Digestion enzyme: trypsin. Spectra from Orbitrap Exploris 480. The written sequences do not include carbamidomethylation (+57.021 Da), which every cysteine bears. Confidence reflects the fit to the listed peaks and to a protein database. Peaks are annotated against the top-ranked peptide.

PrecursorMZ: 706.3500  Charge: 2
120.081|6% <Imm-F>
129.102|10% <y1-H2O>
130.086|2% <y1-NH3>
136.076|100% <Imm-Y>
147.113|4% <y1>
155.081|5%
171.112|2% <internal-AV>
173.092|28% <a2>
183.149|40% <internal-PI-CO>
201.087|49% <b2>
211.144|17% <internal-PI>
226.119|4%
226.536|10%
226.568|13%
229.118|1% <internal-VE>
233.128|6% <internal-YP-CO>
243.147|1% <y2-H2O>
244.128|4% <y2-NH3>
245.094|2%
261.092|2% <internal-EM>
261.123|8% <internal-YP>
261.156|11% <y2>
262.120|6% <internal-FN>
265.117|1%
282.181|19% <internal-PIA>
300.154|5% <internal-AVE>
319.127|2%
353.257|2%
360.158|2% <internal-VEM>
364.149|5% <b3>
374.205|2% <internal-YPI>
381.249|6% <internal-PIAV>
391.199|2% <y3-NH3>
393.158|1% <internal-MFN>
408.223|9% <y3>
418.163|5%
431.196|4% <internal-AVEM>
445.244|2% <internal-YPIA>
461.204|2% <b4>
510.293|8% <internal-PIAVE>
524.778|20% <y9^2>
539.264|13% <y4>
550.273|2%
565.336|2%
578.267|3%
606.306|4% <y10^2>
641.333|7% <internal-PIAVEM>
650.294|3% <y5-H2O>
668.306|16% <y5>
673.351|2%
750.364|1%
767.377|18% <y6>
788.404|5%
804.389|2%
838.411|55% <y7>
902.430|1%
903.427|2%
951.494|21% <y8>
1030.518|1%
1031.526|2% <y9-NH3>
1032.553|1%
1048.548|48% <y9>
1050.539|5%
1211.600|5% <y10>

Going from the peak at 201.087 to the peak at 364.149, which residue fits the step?
A gap of 163.062 fits tyrosine (Y), residue mass 163.063.

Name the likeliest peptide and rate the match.
AEYPIAVEMFNK (prob. 99%)

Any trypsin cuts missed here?
None were missed.

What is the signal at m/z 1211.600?
Ion y10 is the peak at m/z 1211.600: the last 10 residues (YPIAVEMFNK), charge 1+.

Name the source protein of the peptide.
NADH:ubiquinone oxidoreductase, NADH-binding (51 kD) subunit (Ferpe_0861, H9UBT2), residues 275 to 286.

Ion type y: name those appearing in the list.
y1, y2, y3, y4, y5, y6, y7, y8, y9 and y10.